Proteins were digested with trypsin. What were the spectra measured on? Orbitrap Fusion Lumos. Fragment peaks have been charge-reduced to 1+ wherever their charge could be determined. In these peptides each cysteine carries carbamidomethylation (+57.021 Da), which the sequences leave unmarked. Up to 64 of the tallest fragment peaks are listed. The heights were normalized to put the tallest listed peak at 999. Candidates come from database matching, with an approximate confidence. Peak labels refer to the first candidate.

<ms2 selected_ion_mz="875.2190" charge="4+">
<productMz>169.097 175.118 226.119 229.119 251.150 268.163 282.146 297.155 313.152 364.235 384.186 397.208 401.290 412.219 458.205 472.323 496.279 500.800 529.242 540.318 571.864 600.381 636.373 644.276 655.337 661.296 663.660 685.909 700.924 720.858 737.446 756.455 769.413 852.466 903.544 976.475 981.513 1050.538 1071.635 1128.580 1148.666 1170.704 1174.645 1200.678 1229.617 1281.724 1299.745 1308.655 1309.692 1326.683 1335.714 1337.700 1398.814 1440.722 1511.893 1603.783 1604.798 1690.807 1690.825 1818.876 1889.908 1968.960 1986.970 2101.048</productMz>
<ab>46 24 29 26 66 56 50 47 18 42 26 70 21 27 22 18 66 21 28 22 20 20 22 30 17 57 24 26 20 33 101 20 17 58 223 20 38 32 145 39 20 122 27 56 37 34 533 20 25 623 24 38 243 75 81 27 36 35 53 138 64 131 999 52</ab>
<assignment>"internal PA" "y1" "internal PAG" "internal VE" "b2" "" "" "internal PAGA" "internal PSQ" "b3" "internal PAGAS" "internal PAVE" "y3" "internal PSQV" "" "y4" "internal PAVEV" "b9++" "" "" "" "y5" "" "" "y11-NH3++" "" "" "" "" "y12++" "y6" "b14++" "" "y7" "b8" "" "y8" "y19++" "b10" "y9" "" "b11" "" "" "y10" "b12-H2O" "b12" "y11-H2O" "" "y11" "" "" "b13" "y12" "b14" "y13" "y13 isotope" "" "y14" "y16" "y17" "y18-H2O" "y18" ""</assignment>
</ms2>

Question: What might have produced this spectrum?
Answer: LHIKPSQVPAVEVIPAGASYNPTFEDHQALLR
Certainty: 0.99